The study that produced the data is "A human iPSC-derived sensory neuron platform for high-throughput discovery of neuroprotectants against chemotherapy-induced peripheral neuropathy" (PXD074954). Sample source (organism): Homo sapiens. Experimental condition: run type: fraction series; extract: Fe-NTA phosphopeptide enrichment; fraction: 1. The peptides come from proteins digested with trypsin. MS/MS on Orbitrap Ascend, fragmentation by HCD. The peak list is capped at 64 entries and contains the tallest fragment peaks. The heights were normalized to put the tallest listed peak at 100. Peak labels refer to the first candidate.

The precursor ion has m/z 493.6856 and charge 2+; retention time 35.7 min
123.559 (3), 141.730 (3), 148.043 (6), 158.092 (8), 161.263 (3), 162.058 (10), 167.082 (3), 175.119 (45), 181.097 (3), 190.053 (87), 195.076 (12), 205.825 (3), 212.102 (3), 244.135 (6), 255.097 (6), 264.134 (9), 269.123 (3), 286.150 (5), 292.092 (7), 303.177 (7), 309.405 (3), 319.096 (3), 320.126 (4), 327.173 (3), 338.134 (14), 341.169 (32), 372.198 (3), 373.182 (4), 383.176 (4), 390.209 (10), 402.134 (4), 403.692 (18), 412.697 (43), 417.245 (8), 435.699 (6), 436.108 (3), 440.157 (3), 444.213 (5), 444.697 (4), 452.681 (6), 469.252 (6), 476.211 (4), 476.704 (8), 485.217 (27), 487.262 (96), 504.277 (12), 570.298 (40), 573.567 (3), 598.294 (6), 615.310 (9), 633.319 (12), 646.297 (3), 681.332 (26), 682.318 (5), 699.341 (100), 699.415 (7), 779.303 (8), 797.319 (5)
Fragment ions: 175.119 (y1 +R); 303.177 (y2 +Q); 390.209 (y3 +S); 487.262 (y4 +P); 244.135 (y4^2+); 797.319 (y6 +ET(ph)); 190.053 (b1 +(ac)-M(ox)); 319.096 (b2 +E); 158.092 (y1-NH3); 286.150 (y2-NH3); 372.198 (y3-H2O); 373.182 (y3-NH3); 469.252 (y4-H2O); 570.298 (y5-H3PO4); 699.341 (y6-H3PO4); 779.303 (y6-H2O); 255.097 (b2-CH4SO); 402.134 (b3-H3PO4); 436.108 (b3-CH4SO); 162.058 (a1); 444.697 (parent-H3PO4^2+)
Matches:
1) (ac)-M(ox)ET(ph)PSQR	almost certain
Modifications: acetylation on the N-terminus, oxidation on M1 and phosphorylation on T3
Chemical formula: C35H60N11O18PS
Calculated monoisotopic mass: 985.3576 Da
Error: -1.0 ppm
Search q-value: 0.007
Stretches of unproven order: none